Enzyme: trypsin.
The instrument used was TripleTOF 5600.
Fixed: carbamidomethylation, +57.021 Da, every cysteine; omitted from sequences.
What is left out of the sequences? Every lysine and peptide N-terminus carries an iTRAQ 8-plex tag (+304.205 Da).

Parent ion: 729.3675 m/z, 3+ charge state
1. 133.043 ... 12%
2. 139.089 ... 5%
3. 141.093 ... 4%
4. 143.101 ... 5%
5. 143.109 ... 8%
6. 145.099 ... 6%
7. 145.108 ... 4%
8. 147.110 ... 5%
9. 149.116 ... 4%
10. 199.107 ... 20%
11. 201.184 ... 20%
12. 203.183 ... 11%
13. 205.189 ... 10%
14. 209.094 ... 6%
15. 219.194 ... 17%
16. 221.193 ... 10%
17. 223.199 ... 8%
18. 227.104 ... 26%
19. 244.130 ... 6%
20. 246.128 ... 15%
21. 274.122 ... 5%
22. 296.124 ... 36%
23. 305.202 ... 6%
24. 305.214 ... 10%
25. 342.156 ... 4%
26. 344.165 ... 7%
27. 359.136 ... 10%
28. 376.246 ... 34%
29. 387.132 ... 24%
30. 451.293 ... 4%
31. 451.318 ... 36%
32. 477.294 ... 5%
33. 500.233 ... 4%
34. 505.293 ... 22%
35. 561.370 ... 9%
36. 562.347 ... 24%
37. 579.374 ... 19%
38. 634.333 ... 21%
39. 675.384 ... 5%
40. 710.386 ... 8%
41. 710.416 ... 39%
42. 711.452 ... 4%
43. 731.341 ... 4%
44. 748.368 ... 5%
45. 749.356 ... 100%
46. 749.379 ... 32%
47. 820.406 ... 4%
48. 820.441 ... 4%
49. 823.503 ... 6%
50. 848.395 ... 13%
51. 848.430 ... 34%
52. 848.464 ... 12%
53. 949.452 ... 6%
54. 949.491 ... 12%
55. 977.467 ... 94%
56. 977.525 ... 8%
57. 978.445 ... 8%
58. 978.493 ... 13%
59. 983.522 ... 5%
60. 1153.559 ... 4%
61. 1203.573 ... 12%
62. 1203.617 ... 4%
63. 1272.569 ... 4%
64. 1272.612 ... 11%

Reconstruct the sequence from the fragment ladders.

In neutral form, the 3+ precursor at m/z 729.3675 has a mass of 2185.081 Da.

y-ion ladder, read starting at the C-terminus, from H2O plus a proton (19.018):
y1 451.318: +432.300 = K(+304.21)
y2 579.374: +128.056 = Q
y3 710.416: +131.042 = M
y4 823.503: +113.087 = L/I
y5 983.522: +160.019 = C(+57.02)
Step from the last y ion to MH+: 1202.57 = a gap that this step does not resolve

b series (read from the N-terminus; start 1.007, a proton):
b1 376.246: +375.239 = A with the terminal +304.21
b2 505.293: +129.047 = E
b3 634.333: +129.040 = E
b4 749.356: +115.023 = D
b5 848.430: +99.074 = V
b6 977.467: +129.037 = E
b8 1203.573: +226.106 = a mass that would fit E + P

These steps get as far as AEEDVE[gap 226.106]CLMQK, leaving the gaps open. Each L may be isoleucine.

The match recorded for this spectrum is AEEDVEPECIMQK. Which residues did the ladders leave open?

- PE: calculated 226.095, observed 226.106
The peptide's calculated mass is 2185.086 Da.

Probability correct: 99%
Peak identities:
b4 749.356
b6 977.467
y3 710.416
y1 451.318
b5 848.430
b1 376.246
int(EP) 227.104
y2-NH3 562.347
int(PEC) 387.132
b2 505.293
b3 634.333
int(EP-CO) 199.107
y2 579.374
int(CI-CO) 246.128
b8 1203.573
imm. C(cam) 133.043
cleaved tag 305.214
int(EP-H2O) 209.094
y4 823.503
int(CI) 274.122
y5 983.522
a2 477.294
b4-H2O 731.341